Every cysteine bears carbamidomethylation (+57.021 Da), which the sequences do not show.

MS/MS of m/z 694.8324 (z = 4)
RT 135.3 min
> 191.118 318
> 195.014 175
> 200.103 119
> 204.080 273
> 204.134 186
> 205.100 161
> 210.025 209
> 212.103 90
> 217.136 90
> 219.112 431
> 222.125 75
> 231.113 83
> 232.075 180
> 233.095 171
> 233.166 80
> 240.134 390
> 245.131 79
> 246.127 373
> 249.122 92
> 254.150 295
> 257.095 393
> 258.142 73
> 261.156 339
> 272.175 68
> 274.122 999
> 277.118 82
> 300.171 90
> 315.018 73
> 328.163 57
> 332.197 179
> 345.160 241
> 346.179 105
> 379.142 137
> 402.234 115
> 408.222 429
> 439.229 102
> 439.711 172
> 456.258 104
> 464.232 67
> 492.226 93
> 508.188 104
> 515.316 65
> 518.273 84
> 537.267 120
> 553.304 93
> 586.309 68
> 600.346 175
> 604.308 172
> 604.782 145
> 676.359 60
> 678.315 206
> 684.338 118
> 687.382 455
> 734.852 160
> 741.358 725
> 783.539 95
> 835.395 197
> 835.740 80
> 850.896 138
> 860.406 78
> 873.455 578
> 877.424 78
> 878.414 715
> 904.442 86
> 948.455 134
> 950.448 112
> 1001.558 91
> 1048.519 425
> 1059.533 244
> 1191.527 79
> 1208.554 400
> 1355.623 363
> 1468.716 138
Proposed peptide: LCAFEKQAQTMLFCGIHGFEFGGK (confident, 99%)
Formula: C125H186N32O34S3
Theoretical neutral mass: 2775.2971 Da
Precursor error: +1.2 ppm
Intensity explained: 65%
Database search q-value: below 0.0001
From protein: Uncharacterized protein (LtaPh_2209500, A0A640KGX4)
Position in protein: 1103-1126
Protein's organism: Leishmania tarentolae
Assigned peaks:
m/z 191.118: int AF-CO
m/z 200.103: int QA
m/z 204.080: int CA-CO
m/z 204.134: y2
m/z 205.100: int TM-CO
m/z 217.136: int ML-CO
m/z 219.112: int AF
m/z 232.075: int CA
m/z 233.095: int TM
m/z 245.131: int ML
m/z 246.127: a2
m/z 249.122: int FE-CO
m/z 261.156: y3
m/z 274.122: b2
m/z 277.118: int FE
m/z 328.163: int QAQ
m/z 345.160: b3
m/z 346.179: int TML
m/z 379.142: int CAF
m/z 408.222: y4
m/z 439.711: y8²⁺
m/z 456.258: int KQAQ
m/z 464.232: a4
m/z 492.226: b4
m/z 508.188: int CAFE
m/z 537.267: y5
m/z 604.782: y11²⁺
m/z 678.315: y12²⁺
m/z 684.338: y6
m/z 734.852: y13²⁺
m/z 741.358: y7
m/z 850.896: y15²⁺
m/z 860.406: b7-NH3
m/z 877.424: b7
m/z 878.414: y8
m/z 948.455: b8
m/z 950.448: y17²⁺
m/z 1048.519: y10
m/z 1191.527: y11-NH3
m/z 1208.554: y11
m/z 1355.623: y12
m/z 1468.716: y13

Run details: The study's record names Leishmania tarentolae and Trypanosoma cruzi cruzi. Enzyme: trypsin. The mass spectrometer used was Q Exactive, with HCD as the fragmentation method.